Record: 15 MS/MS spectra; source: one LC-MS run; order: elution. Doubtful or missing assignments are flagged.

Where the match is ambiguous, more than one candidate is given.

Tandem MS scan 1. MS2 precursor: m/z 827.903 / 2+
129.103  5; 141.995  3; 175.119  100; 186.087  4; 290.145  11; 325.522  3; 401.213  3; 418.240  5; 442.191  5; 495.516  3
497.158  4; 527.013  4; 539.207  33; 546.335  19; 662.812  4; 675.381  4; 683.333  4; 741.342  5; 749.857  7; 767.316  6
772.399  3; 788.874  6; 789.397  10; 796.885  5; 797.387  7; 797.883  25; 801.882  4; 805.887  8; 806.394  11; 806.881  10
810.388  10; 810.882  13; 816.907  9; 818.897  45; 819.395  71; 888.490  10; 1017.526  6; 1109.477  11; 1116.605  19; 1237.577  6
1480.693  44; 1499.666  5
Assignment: VGGTSDVEVNEKKDR plus a sodium ion in place of a proton (+21.982 Da), site not determined
Probability correct: 0.90
Observed mass: 1653.791 Da
Peak assignments:
175.119	y1
290.145	y2
418.240	y3
546.335	y4
675.381	y5
888.490	y7
1017.526	y8
1116.605	y9
749.857	y13^2+
539.207	b6
767.316	b8
1109.477	b11
1237.577	b12
683.333	b13^2+
1480.693	b14
401.213	y3-17
772.399	y6-17
741.342	y13-17^2+
129.103	a2
818.897	precursor-18^2+
819.395	precursor-17^2+

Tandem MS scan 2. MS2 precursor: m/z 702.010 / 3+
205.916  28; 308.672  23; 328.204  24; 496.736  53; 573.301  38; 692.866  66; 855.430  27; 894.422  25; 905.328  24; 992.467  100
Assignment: GSTKAQGPQQQPGSEGPSYAK selected as M+1
Probability correct: 0.60
Observed mass: 2103.008 Da (M+1 peak)
Peak assignments:
992.467	y10
496.736	y10^2+
573.301	b6
855.430	b9

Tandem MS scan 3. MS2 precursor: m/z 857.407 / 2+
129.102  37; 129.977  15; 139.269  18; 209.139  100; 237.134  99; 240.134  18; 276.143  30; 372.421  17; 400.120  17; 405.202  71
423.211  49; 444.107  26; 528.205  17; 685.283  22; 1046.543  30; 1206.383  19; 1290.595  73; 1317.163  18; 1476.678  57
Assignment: HVWPEDC[+57.0215]EQKVSAK selected as M+1
Probability correct: 0.60
Observed mass: 1712.799 Da (M+1 peak)
Peak assignments:
1290.595	y11
1476.678	y12
237.134	b2
423.211	b3
129.102	y1-18
405.202	b3-18
209.139	a2

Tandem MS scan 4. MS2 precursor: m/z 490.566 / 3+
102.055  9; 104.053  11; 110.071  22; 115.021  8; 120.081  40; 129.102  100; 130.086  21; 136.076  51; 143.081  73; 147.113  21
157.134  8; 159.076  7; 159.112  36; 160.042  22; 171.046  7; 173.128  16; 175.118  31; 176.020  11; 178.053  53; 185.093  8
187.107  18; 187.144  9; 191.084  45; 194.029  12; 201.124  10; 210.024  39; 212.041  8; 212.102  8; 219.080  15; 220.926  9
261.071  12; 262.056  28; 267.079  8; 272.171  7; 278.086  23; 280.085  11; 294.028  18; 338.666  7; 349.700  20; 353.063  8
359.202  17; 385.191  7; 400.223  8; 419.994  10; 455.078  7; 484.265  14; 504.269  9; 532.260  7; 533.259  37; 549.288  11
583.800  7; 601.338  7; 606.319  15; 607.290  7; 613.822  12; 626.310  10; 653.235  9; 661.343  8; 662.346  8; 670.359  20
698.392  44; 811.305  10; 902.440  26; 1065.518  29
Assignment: SMSVYCTPNKPSR
Probability correct: 0.99
PTMs: none | Theoretical neutral mass: 1468.6803 Da | Share of listed intensity explained: 30% | Observed mass: 1468.676 Da | Order not fixed by the main ion series: S1-M2, S3-V4, N9-K10, P11-S12
Peak assignments:
175.118	y1
359.202	y3
601.338	y5
698.392	y6
349.700	y6^2+
400.223	y7^2+
902.440	y8
1065.518	y9
533.259	y9^2+
626.310	y11^2+
219.080	b2
653.235	b6-18
191.084	a2
104.053	immonium M
136.076	immonium Y

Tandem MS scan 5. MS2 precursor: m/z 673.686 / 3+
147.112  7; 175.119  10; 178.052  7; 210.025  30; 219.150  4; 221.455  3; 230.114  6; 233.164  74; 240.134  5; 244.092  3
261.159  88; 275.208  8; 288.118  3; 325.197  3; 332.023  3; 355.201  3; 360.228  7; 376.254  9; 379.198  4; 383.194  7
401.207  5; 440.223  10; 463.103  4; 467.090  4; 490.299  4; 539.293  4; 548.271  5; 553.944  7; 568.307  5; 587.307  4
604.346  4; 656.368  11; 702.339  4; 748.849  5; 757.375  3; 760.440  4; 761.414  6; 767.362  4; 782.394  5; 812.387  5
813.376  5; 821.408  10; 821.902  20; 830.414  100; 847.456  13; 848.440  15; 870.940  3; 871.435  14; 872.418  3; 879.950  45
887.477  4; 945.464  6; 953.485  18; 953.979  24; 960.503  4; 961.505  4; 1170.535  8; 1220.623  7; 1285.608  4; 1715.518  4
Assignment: IFVPARN[+0.9840]NMQSGVNNTKK
Probability correct: 0.55
Not ruled out: IFVPARNN[+0.9840]MQSGVNNTKK - 0.15; IFVPARNNMQ[+0.9840]SGVNNTKK - 0.10; IFVPARNNMQSGVN[+0.9840]NTKK - 0.05
Observed mass: 2018.036 Da
Peak assignments (best match):
147.112	y1
275.208	y2
376.254	y3
490.299	y4
604.346	y5
760.440	y7
847.456	y8
830.414	y15^2+
553.944	y15^3+
879.950	y16^2+
953.485	y17^2+
261.159	b2
360.228	b3
587.307	y5-17
821.408	y15-18^2+
821.902	y15-17^2+
870.940	y16-18^2+
871.435	y16-17^2+
233.164	a2
325.197	PAR internal
440.223	PARN[+0.9840] internal
953.979	y17^2+ M+1

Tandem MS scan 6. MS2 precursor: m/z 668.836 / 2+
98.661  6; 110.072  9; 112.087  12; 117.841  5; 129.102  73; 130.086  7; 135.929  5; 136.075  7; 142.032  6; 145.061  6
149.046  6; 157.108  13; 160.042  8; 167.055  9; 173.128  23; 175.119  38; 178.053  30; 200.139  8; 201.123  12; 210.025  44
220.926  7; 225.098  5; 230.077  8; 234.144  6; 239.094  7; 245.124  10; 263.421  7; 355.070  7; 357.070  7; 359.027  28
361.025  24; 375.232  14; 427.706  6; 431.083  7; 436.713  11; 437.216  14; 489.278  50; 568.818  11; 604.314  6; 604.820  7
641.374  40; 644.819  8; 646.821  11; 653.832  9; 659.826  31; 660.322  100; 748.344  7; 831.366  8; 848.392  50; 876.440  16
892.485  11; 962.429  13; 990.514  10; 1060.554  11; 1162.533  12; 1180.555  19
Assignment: RSSGMTLDNISR
Probability correct: 0.85
PTMs: none | Theoretical neutral mass: 1335.6565 Da | Share of listed intensity explained: 41% | Observed mass: 1335.657 Da | Order not fixed by the main ion series: S2-L7, I10-S11
Peak assignments:
175.119	y1
375.232	y3
489.278	y4
604.314	y5
1180.555	y11
848.392	b8
962.429	b9
1162.533	b11
157.108	y1-18
245.124	y2-17
831.366	b8-17
659.826	precursor-18^2+
660.322	precursor-17^2+
112.087	immonium R-17

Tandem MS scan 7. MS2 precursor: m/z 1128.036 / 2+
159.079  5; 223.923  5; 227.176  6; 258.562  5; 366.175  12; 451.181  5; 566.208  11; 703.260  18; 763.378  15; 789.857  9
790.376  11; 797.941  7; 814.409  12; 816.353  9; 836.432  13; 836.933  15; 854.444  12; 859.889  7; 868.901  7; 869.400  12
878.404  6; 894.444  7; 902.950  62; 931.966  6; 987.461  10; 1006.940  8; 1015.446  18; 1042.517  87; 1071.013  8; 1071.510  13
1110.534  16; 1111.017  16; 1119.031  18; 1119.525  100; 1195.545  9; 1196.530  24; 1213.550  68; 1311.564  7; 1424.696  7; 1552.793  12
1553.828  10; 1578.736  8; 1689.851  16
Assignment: ILYEGTHLDPERKHN[+0.9840]GSSSN
Probability correct: 0.99
PTMs: deamidation on N15 | Theoretical neutral mass: 2254.0614 Da | Share of listed intensity explained: 78% | Observed mass: 2254.057 Da | Order not fixed by the main ion series: Y3-E4, G5-T6, L8-D9, P10-E11, G16-N20
Peak assignments:
451.181	y5
566.208	y6
703.260	y7
987.461	y9
1213.550	y11
1578.736	y14
789.857	y14^2+
868.901	y16^2+
1071.510	y19^2+
227.176	b2
814.409	b7
1042.517	b9
1424.696	b12
1552.793	b13
1689.851	b14
902.950	b15^2+
1195.545	y11-18
1196.530	y11-17
1311.564	y12-17
859.889	y16-18^2+
836.432	b14-18^2+
836.933	b14-17^2+
894.444	b15-17^2+
1119.031	precursor-18^2+
1119.525	precursor-17^2+
366.175	HLD internal
869.400	y16^2+ M+1

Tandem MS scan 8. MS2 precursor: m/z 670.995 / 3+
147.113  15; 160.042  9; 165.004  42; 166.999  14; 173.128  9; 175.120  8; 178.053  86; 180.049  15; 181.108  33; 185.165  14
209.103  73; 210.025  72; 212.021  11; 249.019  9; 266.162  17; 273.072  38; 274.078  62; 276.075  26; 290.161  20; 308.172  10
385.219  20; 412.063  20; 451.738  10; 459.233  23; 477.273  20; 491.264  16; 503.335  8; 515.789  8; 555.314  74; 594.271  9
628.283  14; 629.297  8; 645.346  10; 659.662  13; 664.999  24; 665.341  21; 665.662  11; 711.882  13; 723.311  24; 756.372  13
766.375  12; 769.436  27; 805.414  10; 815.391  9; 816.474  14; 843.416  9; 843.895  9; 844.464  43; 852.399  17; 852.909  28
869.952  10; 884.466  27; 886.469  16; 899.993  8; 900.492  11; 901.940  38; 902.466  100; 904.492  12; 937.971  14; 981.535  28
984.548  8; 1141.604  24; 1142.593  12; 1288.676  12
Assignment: HAVGN[+0.9840]NEFGTVDHERLSK
Probability correct: 0.80
Not ruled out: HAVGNN[+0.9840]EFGTVDHERLSK - 0.15
Observed mass: 2009.963 Da
Peak assignments (best match):
147.113	y1
503.335	y4
769.436	y6
385.219	y6^2+
884.466	y7
1141.604	y10
1288.676	y11
766.375	y13^2+
852.399	y15^2+
901.940	y16^2+
209.103	b2
308.172	b3
594.271	b6
723.311	b7
815.391	y14-17^2+
843.895	y15-17^2+
290.161	b3-18
181.108	a2
664.999	precursor-18^3+
852.909	y15^2+ M+1

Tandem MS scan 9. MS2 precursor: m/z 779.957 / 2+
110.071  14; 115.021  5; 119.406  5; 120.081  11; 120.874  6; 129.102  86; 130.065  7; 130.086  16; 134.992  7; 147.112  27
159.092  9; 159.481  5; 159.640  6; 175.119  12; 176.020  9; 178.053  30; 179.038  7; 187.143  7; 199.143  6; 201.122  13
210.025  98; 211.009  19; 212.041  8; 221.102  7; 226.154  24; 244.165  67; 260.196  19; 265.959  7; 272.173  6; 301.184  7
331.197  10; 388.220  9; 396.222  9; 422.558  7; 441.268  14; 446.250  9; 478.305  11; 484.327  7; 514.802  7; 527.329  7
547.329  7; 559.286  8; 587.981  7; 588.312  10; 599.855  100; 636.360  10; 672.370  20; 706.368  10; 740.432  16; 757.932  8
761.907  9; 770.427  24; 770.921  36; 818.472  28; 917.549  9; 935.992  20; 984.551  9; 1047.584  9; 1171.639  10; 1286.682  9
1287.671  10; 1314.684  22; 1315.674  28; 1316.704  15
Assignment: KIGNVEVPKDAFIK selected as M+1
Probability correct: 0.90
PTMs: none | Theoretical neutral mass: 1556.8926 Da | Share of listed intensity explained: 24% | Observed mass: 1557.899 Da (M+1 peak) | Order not fixed by the main ion series: K1-I2, G3-E6, P8-D10, A11-F12
Peak assignments:
147.112	y1
260.196	y2
478.305	y4
818.472	y7
917.549	y8
1316.704	y12
740.432	b7
129.102	y1-18
130.086	y1-17
514.802	y9-18^2+
396.222	b4-17
120.081	immonium F

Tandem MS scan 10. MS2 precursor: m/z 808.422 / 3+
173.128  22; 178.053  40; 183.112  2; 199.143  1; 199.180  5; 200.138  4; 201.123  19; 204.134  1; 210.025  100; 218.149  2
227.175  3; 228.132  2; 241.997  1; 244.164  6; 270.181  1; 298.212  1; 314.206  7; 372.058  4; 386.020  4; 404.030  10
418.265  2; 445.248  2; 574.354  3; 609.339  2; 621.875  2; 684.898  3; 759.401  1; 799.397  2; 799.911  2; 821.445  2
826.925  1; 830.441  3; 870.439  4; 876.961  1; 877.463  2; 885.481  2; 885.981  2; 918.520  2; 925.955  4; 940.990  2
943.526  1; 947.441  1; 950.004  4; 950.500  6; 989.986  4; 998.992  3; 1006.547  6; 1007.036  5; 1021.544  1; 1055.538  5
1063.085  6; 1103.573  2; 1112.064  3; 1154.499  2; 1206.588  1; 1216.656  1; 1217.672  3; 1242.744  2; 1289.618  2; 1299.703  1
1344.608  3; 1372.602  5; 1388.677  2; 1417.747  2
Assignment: TVIIEQSWGS[+79.9663]PKVTKDGVTVAK
Probability correct: 0.95
PTMs: phosphorylation on S10 | Theoretical neutral mass: 2422.2509 Da | Share of listed intensity explained: 35% | Observed mass: 2422.244 Da | Order not fixed by the main ion series: T1-V2, E5-Q6, W8-S10, P11-V13, T14-D16, G17-V18, T19-V20, A21-K22
Peak assignments:
218.149	y2
418.265	y4
574.354	y6
918.520	y9
1242.744	y12
621.875	y12^2+
826.925	y15^2+
870.439	y16^2+
998.992	y18^2+
1055.538	y19^2+
1112.064	y20^2+
201.123	b2
314.206	b3
1103.573	b20^2+
200.138	y2-18
684.898	y14-98^2+
821.445	y16-98^2+
885.481	y17-98^2+
925.955	y17-17^2+
950.004	y18-98^2+
989.986	y18-18^2+
1006.547	y19-98^2+
1063.085	y20-98^2+
183.112	b2-18
1388.677	b12-18
173.128	a2
885.981	y17-98^2+ M+1
950.500	y18-98^2+ M+1

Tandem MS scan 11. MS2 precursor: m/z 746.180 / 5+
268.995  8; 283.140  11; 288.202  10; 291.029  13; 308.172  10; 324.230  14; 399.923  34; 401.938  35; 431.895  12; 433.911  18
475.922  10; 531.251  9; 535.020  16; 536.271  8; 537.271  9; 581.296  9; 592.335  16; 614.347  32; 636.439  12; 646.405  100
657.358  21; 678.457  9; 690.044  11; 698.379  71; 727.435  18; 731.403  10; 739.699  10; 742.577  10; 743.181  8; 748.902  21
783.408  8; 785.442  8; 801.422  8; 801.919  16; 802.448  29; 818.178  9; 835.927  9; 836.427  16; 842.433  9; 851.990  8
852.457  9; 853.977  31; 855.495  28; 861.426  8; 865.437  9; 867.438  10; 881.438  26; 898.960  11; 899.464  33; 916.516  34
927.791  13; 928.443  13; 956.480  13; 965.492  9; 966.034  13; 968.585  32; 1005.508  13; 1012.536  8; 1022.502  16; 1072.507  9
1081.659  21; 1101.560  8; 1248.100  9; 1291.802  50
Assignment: LVKAFQYVETHGEVC[+57.0215]PANWTPDSPTIKPSPAASK selected as M+1
Probability correct: 0.90
PTMs: carbamidomethylation on C15 | Theoretical neutral mass: 3724.8559 Da | Share of listed intensity explained: 27% | Observed mass: 3725.864 Da (M+1 peak) | Order not fixed by the main ion series: L1-V14, P16-A17, P21-D22, S23-I26, P28-K34
Peak assignments:
657.358	y7
785.442	y8
592.335	y12^2+
698.379	y14^2+
748.902	y15^2+
898.960	y17^2+
801.422	b14^2+
881.438	b15^2+
965.492	b17^2+
1022.502	b18^2+
324.230	b3-17
956.480	b17-18^2+
742.577	precursor-17^5+
283.140	PAN internal
801.919	b14^2+ M+1
899.464	y17^2+ M+1

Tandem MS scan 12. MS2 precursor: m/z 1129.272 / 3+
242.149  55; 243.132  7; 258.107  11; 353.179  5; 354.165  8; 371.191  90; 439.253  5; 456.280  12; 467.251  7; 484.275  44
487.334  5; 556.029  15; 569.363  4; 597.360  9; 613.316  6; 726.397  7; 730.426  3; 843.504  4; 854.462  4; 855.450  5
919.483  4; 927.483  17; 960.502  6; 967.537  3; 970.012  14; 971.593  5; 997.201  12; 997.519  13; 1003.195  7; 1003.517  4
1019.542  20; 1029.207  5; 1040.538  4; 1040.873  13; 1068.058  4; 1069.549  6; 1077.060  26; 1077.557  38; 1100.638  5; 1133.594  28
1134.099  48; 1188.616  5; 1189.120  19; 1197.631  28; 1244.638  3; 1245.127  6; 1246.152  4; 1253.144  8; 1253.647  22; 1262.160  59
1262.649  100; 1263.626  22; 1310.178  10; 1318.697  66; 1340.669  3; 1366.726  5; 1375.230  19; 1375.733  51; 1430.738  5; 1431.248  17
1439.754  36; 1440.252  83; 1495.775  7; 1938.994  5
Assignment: not identified
Observed mass: 3384.794 Da

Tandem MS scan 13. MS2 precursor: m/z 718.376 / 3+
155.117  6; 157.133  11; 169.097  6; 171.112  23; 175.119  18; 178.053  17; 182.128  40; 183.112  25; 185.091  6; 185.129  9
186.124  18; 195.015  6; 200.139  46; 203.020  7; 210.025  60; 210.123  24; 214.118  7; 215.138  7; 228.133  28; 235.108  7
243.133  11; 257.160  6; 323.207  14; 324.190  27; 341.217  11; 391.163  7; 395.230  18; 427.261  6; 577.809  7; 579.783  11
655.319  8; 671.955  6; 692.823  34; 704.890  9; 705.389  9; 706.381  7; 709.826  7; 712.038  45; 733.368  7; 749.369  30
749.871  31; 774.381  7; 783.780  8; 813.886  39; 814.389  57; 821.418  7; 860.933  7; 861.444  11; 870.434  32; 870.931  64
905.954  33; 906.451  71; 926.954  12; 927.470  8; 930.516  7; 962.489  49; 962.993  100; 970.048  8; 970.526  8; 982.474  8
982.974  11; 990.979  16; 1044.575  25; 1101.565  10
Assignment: QVLALELPEALC[+57.0215]REC[+57.0215]PPR selected as M+2
Probability correct: 0.99
PTMs: carbamidomethylation on C12 and carbamidomethylation on C15 | Theoretical neutral mass: 2150.0976 Da | Share of listed intensity explained: 64% | Observed mass: 2152.106 Da (M+2 peak) | Order not fixed by the main ion series: Q1-V2, P8-E9, A10-C12, R13-P17
Peak assignments:
175.119	y1
814.389	y6
579.783	y9^2+
692.823	y11^2+
749.369	y12^2+
813.886	y13^2+
870.434	y14^2+
905.954	y15^2+
962.489	y16^2+
228.133	b2
341.217	b3
210.123	b2-18
323.207	b3-18
324.190	b3-17
395.230	b4-17
200.139	a2
712.038	precursor-17^3+
157.133	LA-28 internal
185.129	LA internal
215.138	LE-28 internal
243.133	LE internal
749.871	y12^2+ M+1
870.931	y14^2+ M+1
906.451	y15^2+ M+1
962.993	y16^2+ M+1

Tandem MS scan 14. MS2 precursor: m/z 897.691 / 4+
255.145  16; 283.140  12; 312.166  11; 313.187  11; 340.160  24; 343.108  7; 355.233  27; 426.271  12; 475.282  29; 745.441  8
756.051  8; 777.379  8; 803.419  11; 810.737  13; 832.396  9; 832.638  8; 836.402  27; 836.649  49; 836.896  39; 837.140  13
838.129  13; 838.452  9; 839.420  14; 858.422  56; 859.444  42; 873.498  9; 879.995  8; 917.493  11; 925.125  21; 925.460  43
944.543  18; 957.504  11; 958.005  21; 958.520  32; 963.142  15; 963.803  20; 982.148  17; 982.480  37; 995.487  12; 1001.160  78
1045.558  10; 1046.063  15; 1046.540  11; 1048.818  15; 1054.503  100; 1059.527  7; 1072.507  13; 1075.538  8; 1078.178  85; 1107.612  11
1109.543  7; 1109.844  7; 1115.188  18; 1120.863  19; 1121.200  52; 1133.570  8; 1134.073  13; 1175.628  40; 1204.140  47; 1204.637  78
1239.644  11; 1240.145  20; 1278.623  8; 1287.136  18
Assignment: ILQAC[+57.0215]GGN[+0.9840]SLGSYSASQGVNC[+57.0215]IREDVAAYITRR
Probability correct: 0.30
Not ruled out: ILQAC[+57.0215]GGNSLGSYSASQGVNC[+57.0215]IREDVAAYITRR selected as M+1 - 0.25
Observed mass: 3586.735 Da
Peak assignments (best match):
475.282	y8^2+
1133.570	y20^2+
756.051	y20^3+
839.420	y22^3+
1287.136	y23^2+
858.422	y23^3+
925.125	y25^3+
982.480	y27^3+
1121.200	y31^3+
355.233	b3
426.271	b4
1072.507	b11
1175.628	y10-18
803.419	y13-17^2+
1278.623	y23-17^2+
1054.503	b11-18
313.187	LQA internal
925.460	y25^3+ M+1
1134.073	y20^2+ M+1

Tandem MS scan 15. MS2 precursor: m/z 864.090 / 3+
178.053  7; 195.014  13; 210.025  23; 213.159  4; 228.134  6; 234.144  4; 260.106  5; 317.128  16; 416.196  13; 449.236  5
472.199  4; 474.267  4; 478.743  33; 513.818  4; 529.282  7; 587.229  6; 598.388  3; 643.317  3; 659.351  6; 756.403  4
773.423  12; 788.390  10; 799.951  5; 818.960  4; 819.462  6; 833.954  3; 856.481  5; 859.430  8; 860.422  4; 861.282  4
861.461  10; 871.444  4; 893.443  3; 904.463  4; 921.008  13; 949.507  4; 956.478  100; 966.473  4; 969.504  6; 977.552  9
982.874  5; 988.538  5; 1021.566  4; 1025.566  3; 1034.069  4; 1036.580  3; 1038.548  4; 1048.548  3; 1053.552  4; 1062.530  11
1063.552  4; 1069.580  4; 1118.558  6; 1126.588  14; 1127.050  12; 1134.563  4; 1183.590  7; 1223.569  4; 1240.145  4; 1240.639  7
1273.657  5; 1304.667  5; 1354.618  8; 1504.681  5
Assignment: GMQVINPM[+15.9949]GWDAFGLPAENAAVER selected as M+1
Probability correct: 0.85
PTMs: oxidation on M8 | Theoretical neutral mass: 2588.2152 Da | Share of listed intensity explained: 45% | Observed mass: 2589.248 Da (M+1 peak) | Order not fixed by the main ion series: G1-Q3, P7-A12, G14-L15, N19-A20, A21-R24
Peak assignments:
474.267	y4
659.351	y6
788.390	y7
859.430	y8
956.478	y9
478.743	y9^2+
1126.588	y11
1273.657	y12
317.128	b3
416.196	b4
529.282	b5
643.317	b6
213.159	VI internal
228.134	QV internal
260.106	MQ internal

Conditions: Organisms in this study: Homo sapiens and Mus musculus. Digested with trypsin. What were the spectra measured on? Q Exactive.